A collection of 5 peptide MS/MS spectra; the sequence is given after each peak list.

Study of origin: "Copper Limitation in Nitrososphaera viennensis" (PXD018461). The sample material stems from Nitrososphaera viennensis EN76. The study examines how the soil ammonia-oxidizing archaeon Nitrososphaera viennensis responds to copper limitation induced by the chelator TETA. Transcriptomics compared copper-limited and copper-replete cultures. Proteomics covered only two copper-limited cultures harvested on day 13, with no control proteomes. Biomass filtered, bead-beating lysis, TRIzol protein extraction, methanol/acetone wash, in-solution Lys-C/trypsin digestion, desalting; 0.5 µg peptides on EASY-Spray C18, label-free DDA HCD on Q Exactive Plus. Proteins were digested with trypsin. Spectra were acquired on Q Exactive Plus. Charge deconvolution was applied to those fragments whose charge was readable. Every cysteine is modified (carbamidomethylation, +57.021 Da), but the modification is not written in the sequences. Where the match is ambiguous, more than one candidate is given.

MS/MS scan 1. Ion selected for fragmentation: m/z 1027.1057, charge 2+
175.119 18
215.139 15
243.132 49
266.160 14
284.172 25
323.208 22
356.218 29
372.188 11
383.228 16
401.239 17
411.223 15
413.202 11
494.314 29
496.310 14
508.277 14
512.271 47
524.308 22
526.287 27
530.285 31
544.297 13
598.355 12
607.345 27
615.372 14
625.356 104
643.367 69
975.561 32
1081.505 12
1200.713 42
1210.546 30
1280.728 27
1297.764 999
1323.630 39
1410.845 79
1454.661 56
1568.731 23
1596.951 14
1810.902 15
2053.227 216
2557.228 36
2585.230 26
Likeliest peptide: IELTSVIPPKPVQISLYR
Posterior probability: 0.99
Other contenders: nothing close
Modifications: none
Chemical formula: C96H161N23O26
Taxon: Nitrososphaera viennensis
Observed mass: 2052.197 Da
Peak assignments:
175.119 18 y1
215.139 15 a2
243.132 49 b2
266.160 14 n/a
284.172 25 n/a
323.208 22 int(PPK)
356.218 29 b3
372.188 11 n/a
383.228 16 n/a
401.239 17 int(LTSV)
411.223 15 n/a
413.202 11 n/a
494.314 29 n/a
496.310 14 n/a
508.277 14 n/a
512.271 47 n/a
524.308 22 n/a
526.287 27 b5-H2O
530.285 31 n/a
544.297 13 b5
598.355 12 n/a
607.345 27 n/a
615.372 14 a6
625.356 104 b6-H2O
643.367 69 b6
975.561 32 y8
1081.505 12 n/a
1200.713 42 y10
1210.546 30 n/a
1280.728 27 y11-NH3
1297.764 999 y11
1323.630 39 n/a
1410.845 79 y12
1454.661 56 n/a
1568.731 23 n/a
1596.951 14 y14
1810.902 15 n/a
2053.227 216 n/a
2557.228 36 n/a
2585.230 26 n/a

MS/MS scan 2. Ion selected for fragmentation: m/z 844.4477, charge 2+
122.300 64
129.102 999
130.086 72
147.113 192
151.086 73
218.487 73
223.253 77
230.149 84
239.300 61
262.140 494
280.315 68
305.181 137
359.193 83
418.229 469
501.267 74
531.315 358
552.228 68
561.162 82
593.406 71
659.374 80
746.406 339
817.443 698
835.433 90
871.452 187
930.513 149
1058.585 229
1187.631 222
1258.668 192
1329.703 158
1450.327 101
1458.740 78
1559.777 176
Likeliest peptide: KTEAAEQIASQLGVDK
Posterior probability: 0.99
Other contenders: nothing close
Modifications: none
Chemical formula: C71H122N20O27
Taxon: Nitrososphaera viennensis
Observed mass: 1686.881 Da
Peak assignments:
122.300 64 n/a
129.102 999 y1-H2O
130.086 72 y1-NH3
147.113 192 y1
151.086 73 n/a
218.487 73 n/a
223.253 77 n/a
230.149 84 b2
239.300 61 n/a
262.140 494 y2
280.315 68 n/a
305.181 137 n/a
359.193 83 b3
418.229 469 y4
501.267 74 b5
531.315 358 y5
552.228 68 n/a
561.162 82 n/a
593.406 71 n/a
659.374 80 y6
746.406 339 y7
817.443 698 y8
835.433 90 parent-H2O++
871.452 187 b8
930.513 149 n/a
1058.585 229 y10
1187.631 222 y11
1258.668 192 y12
1329.703 158 y13
1450.327 101 n/a
1458.740 78 y14
1559.777 176 y15

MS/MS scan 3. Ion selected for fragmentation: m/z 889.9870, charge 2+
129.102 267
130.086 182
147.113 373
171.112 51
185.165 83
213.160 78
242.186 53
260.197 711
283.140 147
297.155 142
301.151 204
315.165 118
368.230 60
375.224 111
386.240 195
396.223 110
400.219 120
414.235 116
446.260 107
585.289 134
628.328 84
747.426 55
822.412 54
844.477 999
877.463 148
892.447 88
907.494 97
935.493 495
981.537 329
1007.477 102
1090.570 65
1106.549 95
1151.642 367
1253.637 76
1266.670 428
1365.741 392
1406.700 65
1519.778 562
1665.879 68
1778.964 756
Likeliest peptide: IGGSVVDGLHPSTLADIK
Posterior probability: 0.99
Other contenders: nothing close
Modifications: none
Chemical formula: C78H131N21O26
Taxon: Nitrososphaera viennensis
Observed mass: 1777.959 Da
Peak assignments:
129.102 267 y1-H2O
130.086 182 y1-NH3
147.113 373 y1
171.112 51 b2
185.165 83 n/a
213.160 78 n/a
242.186 53 y2-H2O
260.197 711 y2
283.140 147 n/a
297.155 142 b4-H2O
301.151 204 int(GGSV)
315.165 118 b4
368.230 60 n/a
375.224 111 y3
386.240 195 a5
396.223 110 b5-H2O
400.219 120 n/a
414.235 116 b5
446.260 107 y4
585.289 134 int(PSTLAD)
628.328 84 b7
747.426 55 y7
822.412 54 n/a
844.477 999 y8
877.463 148 n/a
892.447 88 n/a
907.494 97 a10
935.493 495 b10
981.537 329 y9
1007.477 102 n/a
1090.570 65 n/a
1106.549 95 n/a
1151.642 367 y11
1253.637 76 n/a
1266.670 428 y12
1365.741 392 y13
1406.700 65 n/a
1519.778 562 b16
1665.879 68 y17
1778.964 756 parent

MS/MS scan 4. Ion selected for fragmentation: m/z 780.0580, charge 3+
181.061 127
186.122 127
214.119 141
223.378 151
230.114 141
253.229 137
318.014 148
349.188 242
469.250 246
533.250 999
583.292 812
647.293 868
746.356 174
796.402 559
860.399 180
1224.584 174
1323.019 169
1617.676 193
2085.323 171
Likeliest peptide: GVGYNFAQVLTQSLNVNPNM[Oxidation]R
Posterior probability: 0.90
Other contenders: nothing close
Modifications: oxidation on M20
Chemical formula: C101H160N30O32S
Taxon: Nitrososphaera viennensis
Observed mass: 2337.152 Da
Peak assignments:
181.061 127 n/a
186.122 127 a3
214.119 141 b3
223.378 151 n/a
230.114 141 int(TQ)
253.229 137 n/a
318.014 148 n/a
349.188 242 n/a
469.250 246 y4-CH4SO
533.250 999 y4
583.292 812 y5-CH4SO
647.293 868 y5
746.356 174 y6
796.402 559 y7-CH4SO
860.399 180 y7
1224.584 174 n/a
1323.019 169 n/a
1617.676 193 n/a
2085.323 171 n/a

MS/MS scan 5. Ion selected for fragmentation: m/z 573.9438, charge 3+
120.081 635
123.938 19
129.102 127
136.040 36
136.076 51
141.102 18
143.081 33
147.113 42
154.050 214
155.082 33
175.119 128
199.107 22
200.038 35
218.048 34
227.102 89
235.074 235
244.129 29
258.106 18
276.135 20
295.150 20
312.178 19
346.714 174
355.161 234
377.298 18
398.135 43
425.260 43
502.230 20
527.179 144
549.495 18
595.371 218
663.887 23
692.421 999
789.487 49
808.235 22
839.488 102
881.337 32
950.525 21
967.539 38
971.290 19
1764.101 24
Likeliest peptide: SM[Oxidation]YEPEQFPGLIHR
Posterior probability: 0.99
Other contenders: nothing close
Modifications: oxidation on M2
Chemical formula: C77H114N20O23S
Taxon: Nitrososphaera viennensis
Observed mass: 1718.810 Da
Peak assignments:
120.081 635 imm(F)
123.938 19 n/a
129.102 127 n/a
136.040 36 n/a
136.076 51 imm(Y)
141.102 18 n/a
143.081 33 n/a
147.113 42 n/a
154.050 214 n/a
155.082 33 int(PG)
175.119 128 y1
199.107 22 int(EP-CO)
200.038 35 n/a
218.048 34 n/a
227.102 89 int(EP)
235.074 235 b2
244.129 29 n/a
258.106 18 int(EQ)
276.135 20 int(QF)
295.150 20 y2-NH3
312.178 19 y2
346.714 174 y6++
355.161 234 int(PEQ)
377.298 18 n/a
398.135 43 b3
425.260 43 y3
502.230 20 int(PEQF)
527.179 144 b4
549.495 18 n/a
595.371 218 y5
663.887 23 n/a
692.421 999 y6
789.487 49 n/a
808.235 22 n/a
839.488 102 y7
881.337 32 b7
950.525 21 y8-NH3
967.539 38 y8
971.290 19 n/a
1764.101 24 n/a